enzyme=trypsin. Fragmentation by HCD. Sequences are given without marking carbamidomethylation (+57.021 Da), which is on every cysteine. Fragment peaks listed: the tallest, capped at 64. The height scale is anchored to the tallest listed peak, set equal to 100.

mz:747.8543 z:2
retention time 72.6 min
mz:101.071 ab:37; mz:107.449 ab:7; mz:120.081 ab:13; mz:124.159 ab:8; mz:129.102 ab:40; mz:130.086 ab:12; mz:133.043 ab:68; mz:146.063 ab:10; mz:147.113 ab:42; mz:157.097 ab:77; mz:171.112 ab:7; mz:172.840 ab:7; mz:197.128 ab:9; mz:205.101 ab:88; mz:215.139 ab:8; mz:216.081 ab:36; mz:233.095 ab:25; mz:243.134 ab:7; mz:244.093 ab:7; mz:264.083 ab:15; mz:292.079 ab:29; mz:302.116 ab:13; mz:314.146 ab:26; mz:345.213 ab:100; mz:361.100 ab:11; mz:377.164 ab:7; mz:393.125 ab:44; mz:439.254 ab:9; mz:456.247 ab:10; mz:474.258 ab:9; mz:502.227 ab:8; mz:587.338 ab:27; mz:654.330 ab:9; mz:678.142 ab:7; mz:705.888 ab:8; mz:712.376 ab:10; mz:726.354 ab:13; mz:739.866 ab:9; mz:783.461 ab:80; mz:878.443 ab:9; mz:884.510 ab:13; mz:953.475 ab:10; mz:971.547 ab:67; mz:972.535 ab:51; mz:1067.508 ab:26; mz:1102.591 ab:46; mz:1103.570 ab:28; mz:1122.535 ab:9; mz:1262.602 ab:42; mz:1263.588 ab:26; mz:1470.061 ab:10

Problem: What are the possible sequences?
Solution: {"TMCMSTPVLEPTK": "firm, 99%"}

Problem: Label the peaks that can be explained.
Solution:
- 147.11: y1
- 345.21: y3
- 474.26: y4
- 587.34: y5
- 783.46: y7
- 884.51: y8
- 971.55: y9
- 1102.59: y10
- 1262.60: y11
- 233.10: b2
- 393.13: b3
- 129.10: y1-18
- 130.09: y1-17
- 456.25: y4-18
- 205.10: a2
- 197.13: PV internal
- 215.14: LE-28 internal
- 243.13: LE internal
- 264.08: MC-28 internal
- 292.08: MC internal
- 439.25: PVLE internal
- 133.04: C(cam) immonium

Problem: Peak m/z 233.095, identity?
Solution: It is b2 at m/z 233.095: the first 2 residues (TM), charge 1+.

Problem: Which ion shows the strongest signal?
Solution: The peak at m/z 345.213 is the ion y3, which here means the last 3 residues (PTK), charge 1+.

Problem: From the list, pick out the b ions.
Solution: b2 and b3.

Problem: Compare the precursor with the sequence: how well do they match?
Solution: The m/z calculates to 747.8537, so the error is +0.8 ppm.